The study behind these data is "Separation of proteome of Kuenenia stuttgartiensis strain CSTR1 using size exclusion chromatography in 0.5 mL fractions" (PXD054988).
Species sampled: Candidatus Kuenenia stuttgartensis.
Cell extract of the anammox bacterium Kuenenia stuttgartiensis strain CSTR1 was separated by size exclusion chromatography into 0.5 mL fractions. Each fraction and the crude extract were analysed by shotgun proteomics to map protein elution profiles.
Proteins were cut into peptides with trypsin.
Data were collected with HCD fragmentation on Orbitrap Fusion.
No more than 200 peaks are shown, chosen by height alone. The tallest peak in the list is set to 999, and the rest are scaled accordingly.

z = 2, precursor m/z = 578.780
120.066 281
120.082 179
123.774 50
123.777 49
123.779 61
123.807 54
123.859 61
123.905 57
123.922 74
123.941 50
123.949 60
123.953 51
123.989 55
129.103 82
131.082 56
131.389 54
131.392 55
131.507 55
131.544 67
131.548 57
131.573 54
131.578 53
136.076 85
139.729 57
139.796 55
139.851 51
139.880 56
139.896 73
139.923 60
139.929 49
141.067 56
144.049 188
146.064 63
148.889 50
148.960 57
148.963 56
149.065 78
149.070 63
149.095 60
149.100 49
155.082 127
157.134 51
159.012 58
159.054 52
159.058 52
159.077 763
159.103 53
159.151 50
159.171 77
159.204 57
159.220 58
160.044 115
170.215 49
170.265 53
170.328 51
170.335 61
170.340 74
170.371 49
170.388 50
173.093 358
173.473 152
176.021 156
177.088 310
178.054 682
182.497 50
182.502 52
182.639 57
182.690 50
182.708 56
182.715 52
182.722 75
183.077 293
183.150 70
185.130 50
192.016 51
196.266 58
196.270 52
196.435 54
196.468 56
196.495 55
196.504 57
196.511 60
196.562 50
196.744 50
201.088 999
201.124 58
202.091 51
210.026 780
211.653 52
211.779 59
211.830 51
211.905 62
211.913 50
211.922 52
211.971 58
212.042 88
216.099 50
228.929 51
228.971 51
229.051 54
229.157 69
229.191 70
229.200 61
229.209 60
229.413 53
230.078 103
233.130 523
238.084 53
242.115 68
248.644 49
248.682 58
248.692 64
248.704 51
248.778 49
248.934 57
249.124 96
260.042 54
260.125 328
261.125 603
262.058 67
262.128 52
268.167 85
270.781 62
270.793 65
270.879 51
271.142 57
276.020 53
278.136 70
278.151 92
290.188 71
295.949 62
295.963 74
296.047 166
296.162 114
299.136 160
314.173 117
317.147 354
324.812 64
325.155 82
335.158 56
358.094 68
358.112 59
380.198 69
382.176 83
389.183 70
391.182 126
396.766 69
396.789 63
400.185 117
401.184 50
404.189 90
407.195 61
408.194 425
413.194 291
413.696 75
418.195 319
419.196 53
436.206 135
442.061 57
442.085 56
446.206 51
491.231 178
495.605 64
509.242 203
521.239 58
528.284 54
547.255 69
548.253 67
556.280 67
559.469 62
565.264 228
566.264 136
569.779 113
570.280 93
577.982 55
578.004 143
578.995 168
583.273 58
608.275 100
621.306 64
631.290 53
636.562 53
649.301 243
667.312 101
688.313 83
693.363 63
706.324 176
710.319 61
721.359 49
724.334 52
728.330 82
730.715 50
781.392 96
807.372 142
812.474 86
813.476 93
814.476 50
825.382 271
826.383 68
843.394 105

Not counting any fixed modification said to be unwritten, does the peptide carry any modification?
No, none to report.

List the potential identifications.
#1 EALPYFTGTGT (0.99)

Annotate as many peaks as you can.
120.066 (y1+), 120.082 (imm F), 136.076 (imm Y), 159.077 (y2-H2O+), 173.093 (a2+), 177.088 (y2+), 183.077 (b2-H2O+), 201.088 (b2+), 202.091 (b2+ M+1), 216.099 (int. GTG), 260.125 (y3-H2O+), 278.136 (y3+), 296.162 (b3-H2O+), 314.173 (b3+), 317.147 (y4-H2O+), 335.158 (y4+), 407.195 (int. FTGT), 408.194 (int. PYF), 418.195 (y5-H2O+), 419.196 (y5-H2O+ M+1), 436.206 (y5+), 509.242 (int. PYFT), 556.280 (b5-H2O+), 565.264 (y6-H2O+), 566.264 (int. PYFTG), 569.779 (precursor-H2O++), 570.280 (precursor-H2O++ M+1), 583.273 (y6+), 667.312 (int. PYFTGT), 693.363 (a6+), 721.359 (b6+), 728.330 (y7-H2O+), 825.382 (y8-H2O+), 826.383 (y8-H2O+ M+1), 843.394 (y8+)